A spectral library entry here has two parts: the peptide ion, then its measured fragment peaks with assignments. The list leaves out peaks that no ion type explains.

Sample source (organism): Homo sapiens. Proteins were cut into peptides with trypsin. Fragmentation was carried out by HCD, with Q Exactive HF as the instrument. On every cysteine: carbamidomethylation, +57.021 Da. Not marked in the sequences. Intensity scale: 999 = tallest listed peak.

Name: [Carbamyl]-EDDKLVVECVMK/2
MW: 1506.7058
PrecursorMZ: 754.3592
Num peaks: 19
129.102 999 y1-18
130.087 152 y1-17
133.043 147 C(cam) immonium
145.061 84 a1
147.113 311 y1
173.056 230 b1
278.153 331 y2
377.222 99 y3
389.150 191 int. VEC
488.214 127 int. VVEC
537.252 183 y4
626.281 60 b5-18
644.291 85 b5
666.289 204 y5
743.364 60 b6
765.361 469 y6
864.428 556 y7
977.513 375 y8
1105.594 52 y9
Conf.: fairly high